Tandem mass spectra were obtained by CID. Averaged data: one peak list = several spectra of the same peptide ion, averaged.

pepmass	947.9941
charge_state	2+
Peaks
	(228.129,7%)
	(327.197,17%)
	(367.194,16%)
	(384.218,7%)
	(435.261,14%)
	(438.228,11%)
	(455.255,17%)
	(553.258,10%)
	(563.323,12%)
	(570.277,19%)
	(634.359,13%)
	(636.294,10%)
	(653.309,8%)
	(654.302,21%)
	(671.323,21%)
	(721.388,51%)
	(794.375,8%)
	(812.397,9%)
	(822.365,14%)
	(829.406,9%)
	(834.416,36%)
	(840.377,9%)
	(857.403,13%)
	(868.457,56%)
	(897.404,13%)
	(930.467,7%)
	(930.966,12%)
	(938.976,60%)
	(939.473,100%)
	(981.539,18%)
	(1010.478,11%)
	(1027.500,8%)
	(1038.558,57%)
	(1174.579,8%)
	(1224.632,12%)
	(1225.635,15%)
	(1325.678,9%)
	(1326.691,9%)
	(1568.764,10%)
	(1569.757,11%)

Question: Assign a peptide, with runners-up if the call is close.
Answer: {"QVVGADTWGLFSAQFLR": "99%"}

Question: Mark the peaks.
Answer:
228.13 → b2
327.20 → b3
367.19 → b4-NH3
384.22 → b4
435.26 → y3
438.23 → b5-NH3
455.26 → b5
553.26 → b6-NH3
563.32 → y4
570.28 → b6
634.36 → y5
653.31 → b7-H2O
654.30 → b7-NH3
671.32 → b7
721.39 → y6
829.41 → a8
834.42 → y15++
840.38 → b8-NH3
857.40 → b8
868.46 → y7
897.40 → b9-NH3
938.98 → parent-H2O++
939.47 → parent-NH3++
981.54 → y8
1010.48 → b10-NH3
1027.50 → b10
1038.56 → y9
1174.58 → b11
1224.63 → y10
1225.64 → y10 13C
1325.68 → y11
1326.69 → y11 13C
1568.76 → y14
1569.76 → y14 13C

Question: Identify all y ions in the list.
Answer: y3, y4, y5, y6, y7, y8, y9, y10, y11, y14 and y15.